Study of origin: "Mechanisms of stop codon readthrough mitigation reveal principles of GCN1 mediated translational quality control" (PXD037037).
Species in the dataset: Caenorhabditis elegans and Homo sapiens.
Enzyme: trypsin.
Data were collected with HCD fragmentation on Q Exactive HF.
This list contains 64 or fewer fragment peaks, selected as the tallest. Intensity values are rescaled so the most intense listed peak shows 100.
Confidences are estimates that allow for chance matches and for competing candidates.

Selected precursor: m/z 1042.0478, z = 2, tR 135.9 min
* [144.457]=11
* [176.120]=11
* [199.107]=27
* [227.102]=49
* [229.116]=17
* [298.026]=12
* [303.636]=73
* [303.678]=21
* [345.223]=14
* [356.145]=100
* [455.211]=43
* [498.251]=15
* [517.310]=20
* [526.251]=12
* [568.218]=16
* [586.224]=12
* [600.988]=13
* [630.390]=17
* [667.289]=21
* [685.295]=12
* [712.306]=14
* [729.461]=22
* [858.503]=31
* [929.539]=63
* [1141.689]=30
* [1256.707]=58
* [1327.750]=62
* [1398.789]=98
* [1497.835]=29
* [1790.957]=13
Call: ETPEEVAADVLAEVITAAVR
Certainty: almost certain
Modifications: none; Theoretical neutral mass: 2082.0845 Da; Precursor mass error: -1.6 ppm; Bonds covered: 11 of 19; Taxon: Homo sapiens; Neutral mass: 2082.081 Da; Order not fixed by the main ion series: E1-E5, V10-L11, T16-A17, A18-R20
Explained peaks: 199.11 (internal TP), 227.10 (internal PE), 229.12 (internal EV), 345.22 (y3), 356.15 (internal PEE), 455.21 (internal PEEV), 517.31 (y5), 526.25 (internal PEEVA), 568.22 (b5-H2O), 586.22 (b5), 630.39 (y6), 667.29 (b6-H2O), 685.30 (b6), 729.46 (y7), 858.50 (y8), 929.54 (y9), 1141.69 (y11), 1256.71 (y12), 1327.75 (y13), 1398.79 (y14), 1497.84 (y15)